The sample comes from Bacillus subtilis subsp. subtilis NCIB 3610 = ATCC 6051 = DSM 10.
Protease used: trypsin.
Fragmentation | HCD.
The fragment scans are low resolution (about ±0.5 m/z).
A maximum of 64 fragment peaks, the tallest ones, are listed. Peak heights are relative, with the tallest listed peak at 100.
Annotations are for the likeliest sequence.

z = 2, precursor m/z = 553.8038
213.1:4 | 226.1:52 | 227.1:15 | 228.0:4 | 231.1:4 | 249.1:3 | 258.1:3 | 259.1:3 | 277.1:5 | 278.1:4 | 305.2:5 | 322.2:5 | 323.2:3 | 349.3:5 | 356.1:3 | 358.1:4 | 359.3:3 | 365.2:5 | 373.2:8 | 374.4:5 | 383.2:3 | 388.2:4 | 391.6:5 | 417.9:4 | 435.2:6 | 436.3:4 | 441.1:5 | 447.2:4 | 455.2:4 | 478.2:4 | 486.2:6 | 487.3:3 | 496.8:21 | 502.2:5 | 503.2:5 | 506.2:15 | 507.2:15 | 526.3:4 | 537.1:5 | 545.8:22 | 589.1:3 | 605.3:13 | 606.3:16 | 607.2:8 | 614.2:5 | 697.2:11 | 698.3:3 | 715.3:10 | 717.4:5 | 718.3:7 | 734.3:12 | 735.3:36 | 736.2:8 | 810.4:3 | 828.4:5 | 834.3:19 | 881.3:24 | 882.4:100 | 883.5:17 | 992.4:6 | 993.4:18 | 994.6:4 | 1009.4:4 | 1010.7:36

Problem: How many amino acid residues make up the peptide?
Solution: Peptide length = 9 residues.

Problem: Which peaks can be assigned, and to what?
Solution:
y3: 435.2
y4: 506.2
y5: 605.3
y6: 734.3
y7: 881.3
y7(2+): 441.1
y8: 1009.4
b2: 226.1
b3: 373.2
b4: 502.2
y6-17: 717.4
b3-17: 356.1

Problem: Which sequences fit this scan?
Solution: PQFEVALFR
Chance of being right: 99%
Runners-up: none close

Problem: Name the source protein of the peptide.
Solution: Signal transduction histidine-protein kinase/phosphatase DegS (degS, P13799), residues 288 to 296.

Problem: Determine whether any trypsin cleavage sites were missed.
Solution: Zero.